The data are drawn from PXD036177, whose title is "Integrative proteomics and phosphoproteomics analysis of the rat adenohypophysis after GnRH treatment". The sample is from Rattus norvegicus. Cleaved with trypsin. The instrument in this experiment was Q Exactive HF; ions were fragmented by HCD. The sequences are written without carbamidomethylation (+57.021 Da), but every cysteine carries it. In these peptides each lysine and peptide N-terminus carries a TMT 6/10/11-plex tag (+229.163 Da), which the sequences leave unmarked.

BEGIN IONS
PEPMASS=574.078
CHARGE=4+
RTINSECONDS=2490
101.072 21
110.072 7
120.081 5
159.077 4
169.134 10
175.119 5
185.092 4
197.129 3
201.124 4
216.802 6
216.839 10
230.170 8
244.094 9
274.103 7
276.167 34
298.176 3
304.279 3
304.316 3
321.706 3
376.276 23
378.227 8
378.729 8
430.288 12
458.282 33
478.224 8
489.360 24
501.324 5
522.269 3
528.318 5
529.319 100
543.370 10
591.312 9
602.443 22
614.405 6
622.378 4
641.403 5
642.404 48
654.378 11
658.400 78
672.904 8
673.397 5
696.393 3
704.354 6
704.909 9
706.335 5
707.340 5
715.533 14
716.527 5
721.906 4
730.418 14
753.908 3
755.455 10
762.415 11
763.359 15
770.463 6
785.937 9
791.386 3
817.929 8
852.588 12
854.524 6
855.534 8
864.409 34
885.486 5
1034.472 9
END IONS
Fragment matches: y1 +K = 376.28; y2 +L = 489.36; y3 +L = 602.44; y4 +L = 715.53; y5 +H = 852.59; y9(2+) = 654.38; y10(2+) +T = 704.91; y11(2+) +D = 762.42; b2 +LD = 458.28; b3 +A = 529.32; b4 +L = 642.40; b5 +Q = 770.46; b6 +D = 885.49; y9-CH4SO(2+) = 622.38; y10-CH4SO(2+) = 672.90; y10-NH3(2+) = 696.39; y11-CH4SO(2+) = 730.42; y11-NH3(2+) = 753.91; y12-NH3(2+) = 817.93; a2 = 430.29; a3 = 501.32; a4 = 614.41; internal-TG = 159.08; internal-QD = 244.09; internal-DTG = 274.10; immonium Q = 101.07; immonium H = 110.07; whole tag = 230.17
Interpretation: LDALQDTGM(+15.99)NHHLLLK (highly likely)
Modifications: oxidation on M9
Molecular formula: C95[13C]8H171N25[15N]2O29S
Explained intensity: 55%
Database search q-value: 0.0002
From protein: Nucleobindin-2 (Nucb2, Q9JI85)
Location: 122-137
Protein's organism: Rattus norvegicus